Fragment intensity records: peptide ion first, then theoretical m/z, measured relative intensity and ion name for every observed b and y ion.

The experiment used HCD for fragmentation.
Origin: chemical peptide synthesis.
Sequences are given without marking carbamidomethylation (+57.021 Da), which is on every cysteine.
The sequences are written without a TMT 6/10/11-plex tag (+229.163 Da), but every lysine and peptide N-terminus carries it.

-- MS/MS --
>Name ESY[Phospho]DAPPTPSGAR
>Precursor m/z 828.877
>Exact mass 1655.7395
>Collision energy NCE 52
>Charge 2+
productMz 175.119 intensity 79 ann y1
productMz 246.156 intensity 9 ann y2
productMz 303.178 intensity 14 ann y3
productMz 359.213 intensity 70 ann b1
productMz 390.210 intensity 7 ann y4
productMz 427.230 intensity 22 ann y9^2
productMz 446.245 intensity 36 ann b2
productMz 487.262 intensity 37 ann y5
productMz 588.310 intensity 3 ann y6
productMz 685.363 intensity 11 ann y7
productMz 689.274 intensity 9 ann b3
productMz 782.416 intensity 18 ann y8
productMz 804.301 intensity 100 ann b4
productMz 853.453 intensity 25 ann y9
productMz 875.339 intensity 21 ann b5

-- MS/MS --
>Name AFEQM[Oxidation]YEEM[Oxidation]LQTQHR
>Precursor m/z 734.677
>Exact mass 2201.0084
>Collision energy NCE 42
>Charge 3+
productMz 175.119 intensity 85 ann y1
productMz 301.207 intensity 59 ann b1
productMz 312.178 intensity 37 ann y2
productMz 335.175 intensity 2 ann y5^2
productMz 391.717 intensity 3 ann y6^2
productMz 440.236 intensity 20 ann y3
productMz 448.276 intensity 83 ann b2
productMz 541.284 intensity 39 ann y4
productMz 577.318 intensity 100 ann b3
productMz 669.343 intensity 28 ann y5
productMz 705.377 intensity 91 ann b4
productMz 782.427 intensity 20 ann y6
productMz 852.412 intensity 20 ann b5
productMz 929.462 intensity 1 ann y7
productMz 1015.476 intensity 2 ann b6
productMz 1058.505 intensity 1 ann y8

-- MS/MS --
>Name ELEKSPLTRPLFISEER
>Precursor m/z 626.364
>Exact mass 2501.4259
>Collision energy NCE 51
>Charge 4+
productMz 175.119 intensity 100 ann y1
productMz 304.162 intensity 67 ann y2
productMz 359.213 intensity 57 ann b1
productMz 433.204 intensity 3 ann y3
productMz 472.297 intensity 29 ann b2
productMz 479.802 intensity 30 ann b4^2
productMz 504.977 intensity 1 ann b9^3
productMz 520.236 intensity 12 ann y4
productMz 523.318 intensity 36 ann b5^2
productMz 537.327 intensity 2 ann b10^3
productMz 571.845 intensity 2 ann b6^2
productMz 575.022 intensity 1 ann b11^3
productMz 601.339 intensity 26 ann b3
productMz 628.387 intensity 9 ann b7^2
productMz 633.320 intensity 10 ann y5
productMz 678.911 intensity 4 ann b8^2
productMz 780.389 intensity 11 ann y6
productMz 805.488 intensity 1 ann b10^2
productMz 893.473 intensity 5 ann y7
productMz 958.597 intensity 1 ann b4
productMz 990.525 intensity 17 ann y8
productMz 1045.629 intensity 1 ann b5

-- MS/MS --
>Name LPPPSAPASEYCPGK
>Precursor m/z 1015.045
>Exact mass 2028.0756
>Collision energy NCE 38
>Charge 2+
productMz 343.254 intensity 90 ann b1
productMz 376.276 intensity 17 ann y1
productMz 433.297 intensity 5 ann y2
productMz 440.307 intensity 19 ann b2
productMz 530.350 intensity 100 ann y3
productMz 619.308 intensity 11 ann y9^2
productMz 654.826 intensity 3 ann y10^2
productMz 690.381 intensity 31 ann y4
productMz 721.445 intensity 1 ann b5
productMz 746.869 intensity 8 ann y12^2
productMz 792.482 intensity 3 ann b6
productMz 795.395 intensity 61 ann y13^2
productMz 843.922 intensity 22 ann y14^2
productMz 853.444 intensity 18 ann y5
productMz 982.487 intensity 6 ann y6
productMz 1069.519 intensity 12 ann y7
productMz 1140.556 intensity 5 ann y8
productMz 1237.608 intensity 35 ann y9
productMz 1308.646 intensity 5 ann y10
productMz 1395.678 intensity 5 ann y11
productMz 1492.730 intensity 11 ann y12
productMz 1589.783 intensity 6 ann y13
productMz 1686.836 intensity 4 ann y14

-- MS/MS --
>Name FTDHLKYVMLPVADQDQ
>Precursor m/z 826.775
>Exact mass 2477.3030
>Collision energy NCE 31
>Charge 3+
productMz 147.076 intensity 15 ann y1
productMz 262.103 intensity 16 ann y2
productMz 365.690 intensity 2 ann b4^2
productMz 377.239 intensity 4 ann b1
productMz 390.162 intensity 3 ann y3
productMz 505.189 intensity 2 ann y4
productMz 576.226 intensity 5 ann y5
productMz 593.313 intensity 12 ann b3
productMz 600.861 intensity 12 ann b6^2
productMz 682.392 intensity 20 ann b7^2
productMz 730.372 intensity 4 ann b4
productMz 731.927 intensity 39 ann b8^2
productMz 772.347 intensity 10 ann y7
productMz 797.447 intensity 70 ann b9^2
productMz 853.989 intensity 100 ann b10^2
productMz 902.515 intensity 7 ann b11^2
productMz 952.049 intensity 17 ann b12^2
productMz 987.568 intensity 10 ann b13^2
productMz 1045.081 intensity 15 ann b14^2
productMz 1109.111 intensity 4 ann b15^2
productMz 1166.624 intensity 4 ann b16^2

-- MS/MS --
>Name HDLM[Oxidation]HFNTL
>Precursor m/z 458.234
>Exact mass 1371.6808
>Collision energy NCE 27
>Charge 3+
productMz 132.102 intensity 34 ann y1
productMz 184.118 intensity 5 ann b1^2
productMz 233.150 intensity 22 ann y2
productMz 241.632 intensity 11 ann b2^2
productMz 298.174 intensity 8 ann b3^2
productMz 367.229 intensity 9 ann b1
productMz 371.691 intensity 5 ann b4^2
productMz 440.221 intensity 46 ann b5^2
productMz 482.256 intensity 21 ann b2
productMz 513.755 intensity 28 ann b6^2
productMz 570.777 intensity 100 ann b7^2
productMz 595.340 intensity 5 ann b3
productMz 621.300 intensity 34 ann b8^2
productMz 631.320 intensity 2 ann y5
productMz 742.376 intensity 14 ann b4
productMz 879.434 intensity 3 ann b5

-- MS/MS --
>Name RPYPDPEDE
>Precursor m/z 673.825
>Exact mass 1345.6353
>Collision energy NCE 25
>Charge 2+
productMz 263.087 intensity 2 ann y2
productMz 386.271 intensity 3 ann b1
productMz 429.737 intensity 100 ann b5^2
productMz 489.183 intensity 31 ann y4
productMz 542.785 intensity 7 ann b7^2
productMz 600.298 intensity 33 ann b8^2
productMz 646.387 intensity 1 ann b3
productMz 701.262 intensity 2 ann y6
productMz 858.467 intensity 33 ann b5
productMz 961.379 intensity 2 ann y8

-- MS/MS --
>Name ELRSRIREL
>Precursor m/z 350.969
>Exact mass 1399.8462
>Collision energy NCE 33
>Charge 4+
productMz 132.102 intensity 4 ann y1
productMz 291.182 intensity 9 ann b5^3
productMz 310.526 intensity 100 ann y7^3
productMz 314.703 intensity 9 ann b3^2
productMz 348.221 intensity 46 ann y8^3
productMz 359.213 intensity 85 ann b1
productMz 380.910 intensity 9 ann b7^3
productMz 387.235 intensity 22 ann y6^2
productMz 417.246 intensity 11 ann y3
productMz 423.924 intensity 4 ann b8^3
productMz 436.269 intensity 11 ann b5^2
productMz 465.286 intensity 2 ann y7^2
productMz 472.297 intensity 7 ann b2
productMz 492.811 intensity 7 ann b6^2
productMz 530.330 intensity 7 ann y4

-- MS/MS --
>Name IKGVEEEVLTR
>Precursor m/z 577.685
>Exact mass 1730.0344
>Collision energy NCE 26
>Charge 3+
productMz 175.119 intensity 48 ann y1
productMz 276.167 intensity 5 ann y2
productMz 343.254 intensity 15 ann b1
productMz 350.760 intensity 22 ann b2^2
productMz 379.270 intensity 8 ann b3^2
productMz 389.251 intensity 4 ann y3
productMz 428.805 intensity 50 ann b4^2
productMz 488.319 intensity 35 ann y4
productMz 493.326 intensity 52 ann b5^2
productMz 557.847 intensity 41 ann b6^2
productMz 617.362 intensity 19 ann y5
productMz 622.369 intensity 100 ann b7^2
productMz 671.903 intensity 86 ann b8^2
productMz 694.901 intensity 48 ann y10^2
productMz 728.445 intensity 72 ann b9^2
productMz 746.404 intensity 17 ann y6
productMz 778.969 intensity 60 ann b10^2
productMz 875.447 intensity 26 ann y7
productMz 1031.537 intensity 7 ann y9

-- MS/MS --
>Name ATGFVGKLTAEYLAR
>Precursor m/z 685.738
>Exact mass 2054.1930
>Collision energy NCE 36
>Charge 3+
productMz 175.119 intensity 100 ann y1
productMz 246.156 intensity 15 ann y2
productMz 301.207 intensity 46 ann b1
productMz 359.240 intensity 8 ann y3
productMz 402.255 intensity 23 ann b2
productMz 459.276 intensity 15 ann b3
productMz 522.303 intensity 46 ann y4
productMz 560.350 intensity 54 ann b7^2
productMz 606.345 intensity 38 ann b4
productMz 616.892 intensity 38 ann b8^2
productMz 667.416 intensity 23 ann b9^2
productMz 675.901 intensity 31 ann y10^2
productMz 702.934 intensity 23 ann b10^2
productMz 705.413 intensity 15 ann b5
productMz 722.383 intensity 15 ann y6
productMz 725.435 intensity 8 ann y11^2
productMz 767.456 intensity 92 ann b11^2
productMz 823.431 intensity 23 ann y7
productMz 827.480 intensity 15 ann y13^2
productMz 848.987 intensity 38 ann b12^2
productMz 878.004 intensity 31 ann y14^2
productMz 905.529 intensity 15 ann b13^2
productMz 936.515 intensity 15 ann y8
productMz 941.048 intensity 23 ann b14^2

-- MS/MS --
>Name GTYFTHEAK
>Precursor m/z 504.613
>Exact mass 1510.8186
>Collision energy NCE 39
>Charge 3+
productMz 287.192 intensity 3 ann b1
productMz 357.211 intensity 31 ann y4^2
productMz 376.276 intensity 38 ann y1
productMz 388.239 intensity 24 ann b2
productMz 447.313 intensity 95 ann y2
productMz 468.742 intensity 12 ann b6^2
productMz 533.264 intensity 9 ann b7^2
productMz 551.303 intensity 72 ann b3
productMz 576.355 intensity 100 ann y3
productMz 698.371 intensity 62 ann b4
productMz 713.414 intensity 20 ann y4
productMz 799.419 intensity 49 ann b5
productMz 814.462 intensity 4 ann y5

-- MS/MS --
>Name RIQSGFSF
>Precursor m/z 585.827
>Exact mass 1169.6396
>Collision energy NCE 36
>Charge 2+
productMz 166.086 intensity 100 ann y1
productMz 253.118 intensity 93 ann y2
productMz 357.727 intensity 10 ann b4^2
productMz 386.237 intensity 57 ann b5^2
productMz 459.772 intensity 66 ann b6^2
productMz 499.355 intensity 16 ann b2
productMz 503.288 intensity 91 ann b7^2
productMz 627.414 intensity 12 ann b3
productMz 714.446 intensity 9 ann b4
productMz 771.467 intensity 72 ann b5
productMz 918.536 intensity 44 ann b6
productMz 1005.568 intensity 19 ann b7

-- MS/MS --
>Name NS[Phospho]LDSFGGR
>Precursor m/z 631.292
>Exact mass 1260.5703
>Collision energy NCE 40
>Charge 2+
productMz 175.119 intensity 54 ann y1
productMz 232.140 intensity 3 ann y2
productMz 289.162 intensity 10 ann y3
productMz 344.213 intensity 34 ann b1
productMz 436.230 intensity 11 ann y4
productMz 523.262 intensity 100 ann y5
productMz 638.289 intensity 9 ann y6
productMz 739.323 intensity 4 ann b4
productMz 751.373 intensity 10 ann y7

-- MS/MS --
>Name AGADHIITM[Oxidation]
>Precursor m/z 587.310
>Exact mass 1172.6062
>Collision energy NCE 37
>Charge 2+
productMz 166.053 intensity 12 ann y1
productMz 267.101 intensity 19 ann y2
productMz 301.207 intensity 1 ann b1
productMz 341.180 intensity 98 ann b5^2
productMz 380.185 intensity 2 ann y3
productMz 397.722 intensity 14 ann b6^2
productMz 429.266 intensity 3 ann b3
productMz 454.264 intensity 2 ann b7^2
productMz 544.293 intensity 100 ann b4
productMz 681.352 intensity 71 ann b5
productMz 794.436 intensity 11 ann b6
productMz 907.520 intensity 2 ann b7